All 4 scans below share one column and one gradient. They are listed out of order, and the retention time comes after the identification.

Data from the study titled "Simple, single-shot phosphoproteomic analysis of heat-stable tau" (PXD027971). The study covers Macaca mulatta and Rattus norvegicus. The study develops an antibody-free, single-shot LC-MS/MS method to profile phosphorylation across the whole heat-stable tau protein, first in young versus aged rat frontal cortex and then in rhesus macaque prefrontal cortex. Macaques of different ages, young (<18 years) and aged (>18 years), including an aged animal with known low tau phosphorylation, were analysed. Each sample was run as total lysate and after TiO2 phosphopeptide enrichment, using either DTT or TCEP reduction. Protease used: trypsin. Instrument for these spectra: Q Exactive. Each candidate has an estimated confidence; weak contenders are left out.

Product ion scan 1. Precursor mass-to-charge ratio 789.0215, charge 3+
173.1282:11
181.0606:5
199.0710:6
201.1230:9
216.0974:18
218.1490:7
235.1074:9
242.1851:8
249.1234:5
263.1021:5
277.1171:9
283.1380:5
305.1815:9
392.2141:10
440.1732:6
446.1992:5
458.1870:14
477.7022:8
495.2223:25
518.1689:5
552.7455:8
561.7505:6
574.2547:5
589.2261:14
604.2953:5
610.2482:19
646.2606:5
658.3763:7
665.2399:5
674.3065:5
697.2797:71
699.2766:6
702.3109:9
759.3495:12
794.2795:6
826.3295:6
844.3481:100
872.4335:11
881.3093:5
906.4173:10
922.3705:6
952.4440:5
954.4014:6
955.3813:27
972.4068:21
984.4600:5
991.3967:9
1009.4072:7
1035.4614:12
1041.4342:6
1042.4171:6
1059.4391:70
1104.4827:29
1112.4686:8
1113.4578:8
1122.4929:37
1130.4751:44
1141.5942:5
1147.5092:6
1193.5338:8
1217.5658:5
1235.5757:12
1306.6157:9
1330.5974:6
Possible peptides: {"IKSGEEDFESLASQFSDCSSAK": "99%"}
Peaks accounted for:
201.1230,y(2)-NH3
216.0974,int. SQ
218.1490,y(2)
235.1074,int. FS
242.1851,b(2)
249.1234,int. FE-CO
263.1021,int. DF
277.1171,int. FE
305.1815,y(3)
392.2141,y(4)
477.7022,y(9)-H2O 2+
495.2223,y(5)
552.7455,b(10)-H2O 2+
561.7505,b(10) 2+
610.2482,y(6)
697.2797,y(7)
759.3495,b(7)
844.3481,y(8)
906.4173,b(8)
954.4014,y(9)-H2O
955.3813,y(9)-NH3
972.4068,y(9)
1035.4614,b(9)
1041.4342,y(10)-H2O
1042.4171,y(10)-NH3
1059.4391,y(10)
1104.4827,b(10)-H2O
1112.4686,y(11)-H2O
1113.4578,y(11)-NH3
1122.4929,b(10)
1130.4751,y(11)
1217.5658,b(11)-H2O
1235.5757,b(11)
1306.6157,b(12)
1330.5974,y(13)
Recorded at 148.4 min

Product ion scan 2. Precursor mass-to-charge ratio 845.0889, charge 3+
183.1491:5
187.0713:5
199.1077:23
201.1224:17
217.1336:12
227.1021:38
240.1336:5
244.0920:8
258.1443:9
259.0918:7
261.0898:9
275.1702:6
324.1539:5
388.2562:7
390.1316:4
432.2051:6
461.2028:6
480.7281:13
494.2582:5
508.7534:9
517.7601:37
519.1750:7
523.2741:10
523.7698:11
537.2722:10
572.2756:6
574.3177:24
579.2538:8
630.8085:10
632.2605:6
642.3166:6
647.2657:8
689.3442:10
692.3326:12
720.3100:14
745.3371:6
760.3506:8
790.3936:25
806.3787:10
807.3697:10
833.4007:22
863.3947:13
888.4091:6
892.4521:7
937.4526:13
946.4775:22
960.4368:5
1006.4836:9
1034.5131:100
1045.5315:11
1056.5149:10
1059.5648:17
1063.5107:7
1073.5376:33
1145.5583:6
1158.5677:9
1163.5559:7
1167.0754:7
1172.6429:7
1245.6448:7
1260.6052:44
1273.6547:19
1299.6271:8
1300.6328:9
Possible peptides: {"VTPSQEHLNGPLPEPFTN(deam)GEIQK": "99%"}
Peaks accounted for:
187.0713,int. GE
199.1077,int. TP
201.1224,b(2)
227.1021,int. PE
258.1443,y(2)-NH3
275.1702,y(2)
324.1539,int. PEP
388.2562,y(3)
461.2028,int. PFTN(deam)
508.7534,y(9)-H2O 2+
517.7601,y(9) 2+
572.2756,b(11)-NH3 2+
574.3177,y(5)
579.2538,int. PSQEH
630.8085,y(11) 2+
642.3166,b(6)
647.2657,int. PFTN(deam)GE
689.3442,y(6)
692.3326,int. PSQEHL
790.3936,y(7)
892.4521,b(8)
937.4526,y(8)
946.4775,y(17) 2+
1006.4836,b(9)
1034.5131,y(9)
1063.5107,b(10)
1145.5583,y(10)-H2O
1158.5677,y(21)-NH3 2+
1163.5559,y(10)
1167.0754,y(21) 2+
1260.6052,y(11)
1273.6547,b(12)
Recorded at 119.1 min

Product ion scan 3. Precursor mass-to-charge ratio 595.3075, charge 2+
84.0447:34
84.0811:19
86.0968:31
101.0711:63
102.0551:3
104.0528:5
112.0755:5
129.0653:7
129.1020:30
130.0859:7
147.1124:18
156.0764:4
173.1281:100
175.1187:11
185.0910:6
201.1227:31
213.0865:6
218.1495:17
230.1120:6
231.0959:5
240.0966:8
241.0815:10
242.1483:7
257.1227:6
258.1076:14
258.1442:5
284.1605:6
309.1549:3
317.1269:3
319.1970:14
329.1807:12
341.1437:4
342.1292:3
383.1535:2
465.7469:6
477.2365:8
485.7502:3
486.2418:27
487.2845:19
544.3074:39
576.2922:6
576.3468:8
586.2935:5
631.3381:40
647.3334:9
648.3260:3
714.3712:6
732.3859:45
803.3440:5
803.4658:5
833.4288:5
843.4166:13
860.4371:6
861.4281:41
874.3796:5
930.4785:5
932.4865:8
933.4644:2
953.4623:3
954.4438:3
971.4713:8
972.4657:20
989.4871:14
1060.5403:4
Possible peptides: {"SLQQ(deam)TSGPATAK": "98%"}
Peaks accounted for:
84.0447,imm(Q-NH3)
84.0811,imm(K-NH3)
86.0968,imm(L/I)
101.0711,imm(Q)
129.1020,y(1)-H2O
130.0859,y(1)-NH3
147.1124,y(1)
173.1281,a(2)
201.1227,b(2)
213.0865,int. Q(deam)T-H2O
218.1495,y(2)
230.1120,int. QQ(deam)-CO
231.0959,int. Q(deam)T
242.1483,int. LQ
258.1076,int. QQ(deam)
319.1970,y(3)
329.1807,b(3)
486.2418,y(10)-H2O 2+
487.2845,y(5)
544.3074,y(6)
586.2935,precursor-H2O 2+
631.3381,y(7)
714.3712,y(8)-H2O
732.3859,y(8)
843.4166,y(9)-H2O
861.4281,y(9)
954.4438,b(10)-H2O
971.4713,y(10)-H2O
972.4657,b(10)
989.4871,y(10)
Recorded at 34.8 min

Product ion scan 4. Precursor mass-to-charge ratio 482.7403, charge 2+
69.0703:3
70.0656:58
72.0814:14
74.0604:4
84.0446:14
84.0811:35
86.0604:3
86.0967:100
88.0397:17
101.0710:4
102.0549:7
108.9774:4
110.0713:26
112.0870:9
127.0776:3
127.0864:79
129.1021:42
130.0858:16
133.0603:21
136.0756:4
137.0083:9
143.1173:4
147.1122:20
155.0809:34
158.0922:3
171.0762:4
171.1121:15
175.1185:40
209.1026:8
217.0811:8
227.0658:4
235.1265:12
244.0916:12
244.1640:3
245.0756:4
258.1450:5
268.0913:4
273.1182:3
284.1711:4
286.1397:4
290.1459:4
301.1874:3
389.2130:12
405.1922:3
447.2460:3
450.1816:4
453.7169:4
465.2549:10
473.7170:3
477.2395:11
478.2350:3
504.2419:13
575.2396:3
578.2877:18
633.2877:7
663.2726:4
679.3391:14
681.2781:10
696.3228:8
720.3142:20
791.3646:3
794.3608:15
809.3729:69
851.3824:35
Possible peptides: {"IGN(deam)TTSSQR": "99%"}
Peaks accounted for:
74.0604,imm(T)
84.0446,imm(Q-NH3)
86.0967,imm(L/I)
101.0710,imm(Q)
112.0870,imm(R-NH3)
143.1173,a(2)
158.0922,y(1)-NH3
171.1121,b(2)
175.1185,y(1)
258.1450,a(3)
286.1397,b(3)
477.2395,y(4)
578.2877,y(5)
679.3391,y(6)
794.3608,y(7)
851.3824,y(8)
Recorded at 20.9 min